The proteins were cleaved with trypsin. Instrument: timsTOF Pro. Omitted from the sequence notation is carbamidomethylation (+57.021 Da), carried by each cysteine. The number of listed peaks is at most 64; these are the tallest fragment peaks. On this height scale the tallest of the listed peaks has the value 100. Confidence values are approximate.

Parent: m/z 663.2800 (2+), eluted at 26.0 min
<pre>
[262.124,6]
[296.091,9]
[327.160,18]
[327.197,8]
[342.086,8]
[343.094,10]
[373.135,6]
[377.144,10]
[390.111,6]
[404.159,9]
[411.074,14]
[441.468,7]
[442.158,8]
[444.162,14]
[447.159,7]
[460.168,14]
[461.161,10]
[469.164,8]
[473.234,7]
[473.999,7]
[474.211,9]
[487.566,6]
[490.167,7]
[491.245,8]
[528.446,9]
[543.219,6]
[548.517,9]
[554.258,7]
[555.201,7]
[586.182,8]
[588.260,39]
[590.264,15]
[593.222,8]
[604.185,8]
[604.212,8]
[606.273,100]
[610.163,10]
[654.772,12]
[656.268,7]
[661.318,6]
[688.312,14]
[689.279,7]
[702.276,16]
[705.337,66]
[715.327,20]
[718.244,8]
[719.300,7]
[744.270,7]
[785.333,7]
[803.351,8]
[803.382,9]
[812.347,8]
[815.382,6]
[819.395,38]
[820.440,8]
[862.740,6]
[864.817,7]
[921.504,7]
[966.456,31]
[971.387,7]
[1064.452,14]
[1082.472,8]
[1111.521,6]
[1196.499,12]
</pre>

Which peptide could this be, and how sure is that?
{"EDDFNVDENTK": 0.99}

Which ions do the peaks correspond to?
mz,ion
377.144,int(DFN)
460.168,int(DENT)
473.234,y4-H2O
474.211,y4-NH3
491.245,y4
588.260,y5-H2O
604.185,b5-NH3
606.273,y5
654.772,precursor-NH3++
688.312,y6-NH3
702.276,b6-H2O
705.337,y6
819.395,y7
966.456,y8
1064.452,y9-NH3
1196.499,y10